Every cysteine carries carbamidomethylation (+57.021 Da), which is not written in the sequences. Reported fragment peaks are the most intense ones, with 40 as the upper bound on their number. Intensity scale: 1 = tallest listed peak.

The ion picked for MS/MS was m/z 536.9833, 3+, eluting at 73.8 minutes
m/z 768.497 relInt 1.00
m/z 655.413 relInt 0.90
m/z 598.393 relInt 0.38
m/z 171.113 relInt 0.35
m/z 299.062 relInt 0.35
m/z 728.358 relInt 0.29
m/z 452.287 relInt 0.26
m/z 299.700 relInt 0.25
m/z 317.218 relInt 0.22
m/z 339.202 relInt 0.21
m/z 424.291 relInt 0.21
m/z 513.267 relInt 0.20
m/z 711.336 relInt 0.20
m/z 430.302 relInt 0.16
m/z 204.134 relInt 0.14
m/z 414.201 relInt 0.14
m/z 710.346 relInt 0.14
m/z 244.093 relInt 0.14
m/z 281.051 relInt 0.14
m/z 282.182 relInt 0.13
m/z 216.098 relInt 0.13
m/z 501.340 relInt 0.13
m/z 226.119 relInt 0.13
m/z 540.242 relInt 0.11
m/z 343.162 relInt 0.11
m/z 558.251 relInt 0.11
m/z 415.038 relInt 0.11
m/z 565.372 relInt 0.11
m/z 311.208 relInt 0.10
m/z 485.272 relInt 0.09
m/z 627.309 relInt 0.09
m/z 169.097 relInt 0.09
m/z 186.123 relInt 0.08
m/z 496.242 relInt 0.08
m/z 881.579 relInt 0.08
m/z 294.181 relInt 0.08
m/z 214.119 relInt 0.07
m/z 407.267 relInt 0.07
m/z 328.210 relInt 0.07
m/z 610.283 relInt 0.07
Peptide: AVENVNTIIGPALLGK
Estimated confidence: very high, 99%
Modified residues: none | Elemental formula: C72H125N19O22 | Precursor error: +2.1 ppm | Matched intensity: 82% | Cleavages seen: 12 of 15 | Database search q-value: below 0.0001 | From protein: Enolase 1 (ENO, P51555) | Order not shown by the fragments: A1-V2, E3-N4, G15-K16
Peak labels: y2 = 204.134, y3 = 317.218, y4 = 430.302, y5 = 501.340, y6 = 598.393, y6++ = 299.700, y7 = 655.413, y7++ = 328.210, y8 = 768.497, y9 = 881.579, b2 = 171.113, b4 = 414.201, b5 = 513.267, b6 = 627.309, b7 = 728.358, y2-H2O = 186.123, b5-NH3 = 496.242, b6-NH3 = 610.283, b7-H2O = 710.346, b7-NH3 = 711.336, a5 = 485.272, int(PA) = 169.097, int(NV) = 214.119, int(NT) = 216.098, int(GPA) = 226.119, int(EN) = 244.093, int(PAL) = 282.182, int(IGPA) = 339.202, int(VEN) = 343.162, int(PALLG) = 452.287

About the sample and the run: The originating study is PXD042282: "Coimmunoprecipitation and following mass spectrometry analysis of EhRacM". The analysed material came from Entamoeba histolytica HM-1:IMSS. Sample conditions: strain: HM-1:IMSS; material: trophozoites; genotype: empty vector (pEhEx-HA mock); treatment: DSP crosslinking; medium: BIS medium; extract: anti-HA co-immunoprecipitation eluate. The peptides come from proteins digested with trypsin. Mass spectrometer: Orbitrap Fusion Lumos.